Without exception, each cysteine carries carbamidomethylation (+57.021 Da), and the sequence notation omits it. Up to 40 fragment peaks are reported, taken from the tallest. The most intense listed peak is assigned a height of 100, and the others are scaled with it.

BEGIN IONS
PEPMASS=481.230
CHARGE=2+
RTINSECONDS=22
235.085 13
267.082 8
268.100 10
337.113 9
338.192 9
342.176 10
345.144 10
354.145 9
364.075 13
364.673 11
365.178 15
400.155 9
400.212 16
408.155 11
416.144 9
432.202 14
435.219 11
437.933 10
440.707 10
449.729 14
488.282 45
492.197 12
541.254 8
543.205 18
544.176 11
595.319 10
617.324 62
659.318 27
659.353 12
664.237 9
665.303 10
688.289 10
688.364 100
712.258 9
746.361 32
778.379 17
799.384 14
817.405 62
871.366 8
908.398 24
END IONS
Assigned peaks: 488.28 y5 | 617.32 y6 +E | 688.36 y7 +A | 817.41 y8 +E | 345.14 b4 | 799.38 y8-18 | 342.18 internal NGAV
Hits:
  GSEAENGAVK | 90%
Modified residues: none
Calculated mass: 960.4512 Da
Explained intensity: 42%
Cleavages seen: 4 of 9
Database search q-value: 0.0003
Protein match: Probable peptidyl-prolyl cis-trans isomerase (ppi, Q57D43)
Protein positions: 172-181
Observed mass: 960.445 Da
Residues whose order the peaks leave open: G1-S2, N6-K10

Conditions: Organism of origin: Brucella abortus. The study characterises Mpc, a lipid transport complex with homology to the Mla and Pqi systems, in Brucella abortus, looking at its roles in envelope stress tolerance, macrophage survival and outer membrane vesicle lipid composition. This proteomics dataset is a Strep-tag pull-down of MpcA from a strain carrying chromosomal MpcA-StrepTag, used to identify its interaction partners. Sample details: material: cell lysate; extract: Strep-tag affinity pull-down of MpcA (MagStrep XT beads). Digestion enzyme: trypsin. Which instrument? timsTOF Pro.